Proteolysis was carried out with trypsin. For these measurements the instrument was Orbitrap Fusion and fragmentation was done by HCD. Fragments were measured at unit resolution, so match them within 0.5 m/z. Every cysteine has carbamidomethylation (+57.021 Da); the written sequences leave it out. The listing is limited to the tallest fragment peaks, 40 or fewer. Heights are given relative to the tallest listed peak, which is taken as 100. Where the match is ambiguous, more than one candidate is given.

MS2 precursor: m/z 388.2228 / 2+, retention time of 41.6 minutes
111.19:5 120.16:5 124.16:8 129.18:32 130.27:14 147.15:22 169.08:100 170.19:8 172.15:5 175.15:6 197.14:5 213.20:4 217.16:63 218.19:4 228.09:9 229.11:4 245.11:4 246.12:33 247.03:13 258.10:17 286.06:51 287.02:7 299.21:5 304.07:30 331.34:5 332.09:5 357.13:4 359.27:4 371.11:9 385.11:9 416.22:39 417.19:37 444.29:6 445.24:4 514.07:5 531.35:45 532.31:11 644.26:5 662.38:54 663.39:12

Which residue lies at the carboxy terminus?
The residue is lysine (K).

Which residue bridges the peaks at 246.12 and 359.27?
Measured gap 113.15 versus residue mass 113.08: a match to leucine or isoleucine (L/I).

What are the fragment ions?
147.15 y1 | 246.12 y2 | 359.27 y3 | 416.22 y4 | 531.35 y5 | 662.38 y6 | 245.11 b2 | 129.18 y1-H2O | 217.16 a2 | 332.09 a3 | 228.09 y2-H2O or b2-NH3 | 532.31 y5 iso1 | 663.39 y6 iso1

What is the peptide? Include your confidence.
IMDGLVK
Est. probability: 99%